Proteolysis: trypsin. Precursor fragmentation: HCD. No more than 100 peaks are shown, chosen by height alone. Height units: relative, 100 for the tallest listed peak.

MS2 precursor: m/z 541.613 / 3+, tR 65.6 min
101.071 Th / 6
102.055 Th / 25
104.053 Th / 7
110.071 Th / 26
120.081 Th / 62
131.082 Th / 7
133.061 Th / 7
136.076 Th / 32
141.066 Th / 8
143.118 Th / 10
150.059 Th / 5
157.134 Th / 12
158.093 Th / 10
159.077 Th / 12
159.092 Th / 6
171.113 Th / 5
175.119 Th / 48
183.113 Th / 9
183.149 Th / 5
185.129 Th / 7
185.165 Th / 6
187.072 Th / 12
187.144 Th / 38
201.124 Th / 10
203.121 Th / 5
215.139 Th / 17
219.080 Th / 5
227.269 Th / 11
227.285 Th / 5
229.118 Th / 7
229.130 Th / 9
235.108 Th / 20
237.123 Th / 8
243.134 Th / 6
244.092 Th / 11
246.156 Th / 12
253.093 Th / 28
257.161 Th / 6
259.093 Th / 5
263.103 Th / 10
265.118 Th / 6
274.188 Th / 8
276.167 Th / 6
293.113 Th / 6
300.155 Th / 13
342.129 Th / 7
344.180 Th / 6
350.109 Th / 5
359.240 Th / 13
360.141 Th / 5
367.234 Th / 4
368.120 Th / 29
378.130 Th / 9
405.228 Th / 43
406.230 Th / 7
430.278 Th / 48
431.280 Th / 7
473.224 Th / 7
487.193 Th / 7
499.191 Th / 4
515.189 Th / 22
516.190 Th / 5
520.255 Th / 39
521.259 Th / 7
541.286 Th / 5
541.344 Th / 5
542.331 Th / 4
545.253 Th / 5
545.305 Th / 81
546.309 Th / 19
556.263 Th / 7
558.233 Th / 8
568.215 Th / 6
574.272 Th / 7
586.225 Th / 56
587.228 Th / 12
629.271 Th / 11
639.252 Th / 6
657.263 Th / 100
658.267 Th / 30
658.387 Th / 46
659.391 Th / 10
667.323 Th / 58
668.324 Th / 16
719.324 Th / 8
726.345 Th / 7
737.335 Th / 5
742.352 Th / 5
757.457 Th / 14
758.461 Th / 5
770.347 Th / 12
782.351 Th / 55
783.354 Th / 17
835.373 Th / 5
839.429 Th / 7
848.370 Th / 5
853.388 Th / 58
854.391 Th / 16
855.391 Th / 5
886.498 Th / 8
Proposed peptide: TLEETYEVLDAIAR
How sure: 99%
Modifications: none
Matched intensity: 33%
Cleavages seen: 12 of 13
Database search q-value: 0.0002
Termini: one end was not made by the enzyme
Peaks accounted for: 102.06 is imm. E, 136.08 is imm. Y, 158.09 is y1-NH3+, 175.12 is y1+, 187.14 is a2+, 215.14 is b2+, 229.13 is y2-NH3+, 246.16 is y2+, 300.16 is internal LDA, 342.13 is internal EET-H2O, 344.18 is b3+, 359.24 is y3+, 360.14 is internal EET, 430.28 is y4+, 431.28 is y4+ 13C, 473.22 is b4+, 545.31 is y5+, 546.31 is y5+ 13C, 556.26 is b5-H2O+, 574.27 is b5+, 658.39 is y6+, 659.39 is y6+ 13C, 719.32 is b6-H2O+, 737.34 is b6+, 757.46 is y7+, 758.46 is y7+ 13C, 848.37 is b7-H2O+, 886.50 is y8+